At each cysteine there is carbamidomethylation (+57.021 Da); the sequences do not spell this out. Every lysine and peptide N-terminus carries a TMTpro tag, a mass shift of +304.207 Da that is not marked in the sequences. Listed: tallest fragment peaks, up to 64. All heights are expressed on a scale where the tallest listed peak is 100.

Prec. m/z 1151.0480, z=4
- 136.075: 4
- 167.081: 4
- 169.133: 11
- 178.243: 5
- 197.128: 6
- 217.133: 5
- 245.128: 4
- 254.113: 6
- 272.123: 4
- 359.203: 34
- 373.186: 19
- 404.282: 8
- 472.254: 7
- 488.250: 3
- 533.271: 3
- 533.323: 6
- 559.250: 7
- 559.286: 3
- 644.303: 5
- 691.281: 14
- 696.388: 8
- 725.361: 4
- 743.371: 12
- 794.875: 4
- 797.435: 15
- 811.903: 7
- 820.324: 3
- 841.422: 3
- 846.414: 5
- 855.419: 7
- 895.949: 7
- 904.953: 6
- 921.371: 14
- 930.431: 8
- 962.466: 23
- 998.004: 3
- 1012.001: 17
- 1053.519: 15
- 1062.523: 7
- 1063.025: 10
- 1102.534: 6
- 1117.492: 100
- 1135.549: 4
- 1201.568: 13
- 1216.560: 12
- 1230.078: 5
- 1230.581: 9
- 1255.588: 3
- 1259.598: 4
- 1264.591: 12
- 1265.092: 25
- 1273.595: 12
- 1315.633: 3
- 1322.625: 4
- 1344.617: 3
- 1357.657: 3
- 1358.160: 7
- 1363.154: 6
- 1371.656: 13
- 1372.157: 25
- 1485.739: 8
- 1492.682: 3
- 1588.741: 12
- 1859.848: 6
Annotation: 359.203 y3, 691.281 y6, 820.324 y7, 921.371 y8, 1117.492 y10, 559.250 y10++, 1216.560 y11, 1344.617 y12, 1588.741 y14, 794.875 y14++, 1859.848 y17, 930.431 y17++, 404.282 b1, 533.323 b2, 696.388 b3, 797.435 b4, 1315.633 b8, 1485.739 b10, 811.903 b11++, 855.419 b12++, 904.953 b13++, 962.466 b14++, 1012.001 b15++, 1062.523 b16++, 1201.568 b18++, 1230.078 b19++, 1273.595 b20++, 1371.656 b22++, 846.414 b12-H2O++, 895.949 b13-H2O++, 1053.519 b16-H2O++, 1264.591 b20-H2O++, 169.133 PV-CO internal, 197.128 PV internal, 217.133 PF-CO internal, 245.128 PF internal, 254.113 PSS-H2O internal, 272.123 PSS internal, 373.186 PFQ internal, 472.254 PFQV internal, 644.303 PSSPFQ internal, 136.075 Y immonium, 1063.025 b16++ iso1, 1230.581 b19++ iso1, 1265.092 b20-H2O++ iso1, 1372.157 b22++ iso1
First choice: VEYTPYEEGLHSVDVTYDGSPVPSSPFQVPVTEGCDPSR (almost certain, 99%)
Chemical formula: C197[13C]7H303N47[15N]2O70S
Source protein: Filamin-A (FLNA, P21333)
Location: 1319-1357
Neutral mass: 4600.163 Da
Order taken from the database: P5-E8, G9-L10, Y17-D18, P21-V22, P23-S25, P26-F27, P30-V31, G34-D36, P37-R39

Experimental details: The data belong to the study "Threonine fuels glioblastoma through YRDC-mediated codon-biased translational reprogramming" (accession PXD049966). The material is from Homo sapiens. Conditions of this sample: strain: GSC456; material: glioblastoma stem cells; health: glioblastoma; fraction: 04. Digestion protease: trypsin. Mass spectrometer: Orbitrap Fusion Lumos. Fragmentation method: HCD.